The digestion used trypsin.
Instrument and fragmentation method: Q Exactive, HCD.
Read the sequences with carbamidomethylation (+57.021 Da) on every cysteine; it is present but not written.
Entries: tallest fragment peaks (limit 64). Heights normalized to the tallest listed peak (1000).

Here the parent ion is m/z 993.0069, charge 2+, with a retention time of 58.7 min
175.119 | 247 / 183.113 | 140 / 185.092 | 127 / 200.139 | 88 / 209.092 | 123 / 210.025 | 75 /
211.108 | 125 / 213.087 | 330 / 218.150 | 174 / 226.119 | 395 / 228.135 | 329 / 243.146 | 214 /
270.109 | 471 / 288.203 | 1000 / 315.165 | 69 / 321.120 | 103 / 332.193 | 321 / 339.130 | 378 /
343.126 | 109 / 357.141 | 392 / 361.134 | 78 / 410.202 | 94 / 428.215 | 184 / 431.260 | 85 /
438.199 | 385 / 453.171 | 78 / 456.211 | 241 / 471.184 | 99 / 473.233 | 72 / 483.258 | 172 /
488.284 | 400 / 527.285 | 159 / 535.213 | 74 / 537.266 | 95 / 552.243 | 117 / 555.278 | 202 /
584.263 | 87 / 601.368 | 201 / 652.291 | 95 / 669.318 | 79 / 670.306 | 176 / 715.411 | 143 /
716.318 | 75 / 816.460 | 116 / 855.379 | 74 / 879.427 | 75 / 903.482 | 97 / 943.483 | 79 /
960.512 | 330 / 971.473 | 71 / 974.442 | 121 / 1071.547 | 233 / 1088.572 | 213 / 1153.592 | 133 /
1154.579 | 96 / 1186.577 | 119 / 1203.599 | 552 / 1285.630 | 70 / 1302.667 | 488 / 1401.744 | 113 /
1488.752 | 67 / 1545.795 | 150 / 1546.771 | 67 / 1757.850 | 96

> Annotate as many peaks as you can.
218.150 y2; 332.193 y3; 431.260 y4; 488.284 y5; 601.368 y6; 715.411 y7; 816.460 y8; 960.512 y10; 1088.572 y11; 1203.599 y12; 1302.667 y13; 1401.744 y14; 1545.795 y16; 228.135 b2; 584.263 b6; 315.165 y3-NH3; 943.483 y10-NH3; 1071.547 y11-NH3; 1186.577 y12-NH3; 1285.630 y13-NH3; 211.108 b2-NH3; 200.139 a2; 185.092 PD-CO internal; 213.087 PD internal; 243.146 NK internal; 270.109 PDG internal; 357.141 PDGS internal; 456.211 PDGSV internal; 555.278 PDGSVV internal

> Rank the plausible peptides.
INPDGSVVDQGSTNLGVNKA, probability 0.99

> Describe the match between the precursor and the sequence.
We calculate m/z 993.0004, so the error is +6.6 ppm.